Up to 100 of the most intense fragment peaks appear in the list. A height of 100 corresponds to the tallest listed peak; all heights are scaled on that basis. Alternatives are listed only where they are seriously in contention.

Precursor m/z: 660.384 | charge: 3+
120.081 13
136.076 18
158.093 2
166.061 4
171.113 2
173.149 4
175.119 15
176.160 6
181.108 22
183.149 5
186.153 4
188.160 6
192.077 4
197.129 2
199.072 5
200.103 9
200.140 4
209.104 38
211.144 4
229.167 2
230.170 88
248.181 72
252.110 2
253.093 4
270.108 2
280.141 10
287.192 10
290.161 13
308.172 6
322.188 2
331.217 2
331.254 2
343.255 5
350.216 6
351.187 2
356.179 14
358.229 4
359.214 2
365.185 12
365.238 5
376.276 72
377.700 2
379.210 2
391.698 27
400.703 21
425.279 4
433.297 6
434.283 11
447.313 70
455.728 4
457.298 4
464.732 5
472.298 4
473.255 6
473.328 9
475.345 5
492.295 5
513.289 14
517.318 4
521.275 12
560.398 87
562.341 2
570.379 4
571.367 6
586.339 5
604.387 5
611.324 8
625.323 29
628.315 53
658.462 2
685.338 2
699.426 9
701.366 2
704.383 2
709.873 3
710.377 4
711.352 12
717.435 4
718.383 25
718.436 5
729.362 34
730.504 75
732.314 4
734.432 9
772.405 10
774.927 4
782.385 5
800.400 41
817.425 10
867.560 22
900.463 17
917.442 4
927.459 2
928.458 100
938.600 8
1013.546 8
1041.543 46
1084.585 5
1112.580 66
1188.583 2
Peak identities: {"y1 +K[TMT6plex]": 376.28, "y2 +A": 447.31, "y3 +L": 560.40, "y5 +AV": 730.50, "y6 +H": 867.56, "y6 2+": 434.28, "y7 +A": 938.60, "b1 +[TMT6plex]-G": 287.19, "b3 +PE": 513.29, "b4 +D": 628.32, "b5 +T": 729.36, "b6 +A": 800.40, "b7 +Q": 928.46, "b8 +L": 1041.54, "b9 +A": 1112.58, "b10 2+ +H": 625.32, "b12 2+ +AV": 710.38, "b5-H2O": 711.35, "b6-H2O": 782.39, "b12-H2O 2+": 701.37, "a6": 772.41, "a7": 900.46, "a8": 1013.55, "a9": 1084.59, "AV internal": 171.11, "AH-CO internal": 181.11, "AQ internal": 200.10, "AH internal": 209.10, "AHA internal": 280.14, "HAV internal": 308.17, "LAH internal": 322.19, "AHAV internal": 379.21, "whole tag": 230.17}
Best hit: [TMT6plex]-GPEDTAQLAHAVLAK[TMT6plex]
P(correct): 0.99
Modifications: a TMT 6/10/11-plex tag on the N-terminus and a TMT 6/10/11-plex tag on K15
Elemental formula: C82[13C]8H149N21[15N]2O26
Calculated monoisotopic mass: 1978.1253 Da
Backbone bonds with an ion: 12 of 14
From protein: Syntaxin-binding protein 2 (STXBP2, Q15833)
Protein's organism: Homo sapiens
Order taken from the database: P2-E3, A11-V12

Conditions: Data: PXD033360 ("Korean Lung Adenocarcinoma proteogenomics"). This one is from Homo sapiens. Conditions of this sample: material: lung tissue; clinical group: never-smoker lung adenocarcinoma without EGFR or ALK alteration; extract: tryptic peptides, high-pH reversed-phase fraction, global proteome; fraction: 24. Peptides were produced with trypsin as the protease. Which instrument and fragmentation? Q Exactive and HCD.